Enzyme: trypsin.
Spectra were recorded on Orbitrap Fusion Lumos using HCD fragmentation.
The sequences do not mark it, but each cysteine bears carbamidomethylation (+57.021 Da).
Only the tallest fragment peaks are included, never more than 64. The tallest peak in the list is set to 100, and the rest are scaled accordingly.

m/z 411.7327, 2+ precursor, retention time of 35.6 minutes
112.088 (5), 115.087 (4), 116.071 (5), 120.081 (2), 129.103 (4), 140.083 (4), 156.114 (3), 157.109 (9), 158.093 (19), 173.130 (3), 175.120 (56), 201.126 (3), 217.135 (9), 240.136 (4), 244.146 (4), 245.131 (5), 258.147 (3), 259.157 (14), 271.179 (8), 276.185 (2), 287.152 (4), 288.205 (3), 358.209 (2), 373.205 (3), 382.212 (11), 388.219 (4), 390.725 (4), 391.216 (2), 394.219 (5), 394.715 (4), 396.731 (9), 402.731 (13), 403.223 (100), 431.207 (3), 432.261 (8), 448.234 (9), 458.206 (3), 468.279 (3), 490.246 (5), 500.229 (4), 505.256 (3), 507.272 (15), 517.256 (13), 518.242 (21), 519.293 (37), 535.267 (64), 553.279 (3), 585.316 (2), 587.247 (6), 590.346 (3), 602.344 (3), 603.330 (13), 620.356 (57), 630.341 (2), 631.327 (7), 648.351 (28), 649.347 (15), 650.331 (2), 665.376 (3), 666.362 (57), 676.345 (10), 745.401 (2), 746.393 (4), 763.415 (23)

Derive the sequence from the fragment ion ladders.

With m/z 411.7327 and charge 2+, the precursor has a neutral mass of 821.451 Da.

y ladder as read from the C-terminus, with water plus a proton (19.018) as the base:
y1 175.120: +156.102 = R
y2 288.205: +113.085 = L/I
y4 432.261: +144.056 = a gap, perhaps G + S
y5 519.293: +87.032 = S
y6 666.362: +147.069 = F
Last y ion to whole peptide (MH+): 156.10 = R

b ladder, read from the N-terminal end, beginning with a proton (1.007):
b(n) 391.216: +390.209 = residues left unassigned
b(n) 448.234: +57.018 = G
b(n) 535.267: +87.033 = S
b(n) 648.351: +113.084 = L/I
The whole peptide (MH+ - H2O) lies 156.10 above the last b ion, matching R

Sequence matched: RFSGSIR (theoretical mass 821.451 Da). The masses do not tell L from I, so that choice is not read from the ladders.

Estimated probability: 0.99
Ion assignments: 403.223 is precursor-NH3++; 535.267 is b5; 666.362 is y6; 620.356 is a6; 175.120 is y1; 519.293 is y5; 648.351 is b6; 518.242 is b5-NH3; 158.093 is y1-NH3; 507.272 is a5; 402.731 is precursor-H2O++; 517.256 is b5-H2O; 157.109 is y1-H2O; 448.234 is b4; 271.179 is y2-NH3; 432.261 is y4; 631.327 is b6-NH3; 112.088 is imm R-NH3; 240.136 is internal GSI-H2O; 287.152 is b2-NH3; 288.205 is y2; 431.207 is b4-NH3; 201.126 is internal SI; 373.205 is b3-H2O; 173.130 is internal SI-CO; 258.147 is internal GSI; 120.081 is imm F; 391.216 is b3; 630.341 is b6-H2O; 276.185 is a2; 358.209 is y3-NH3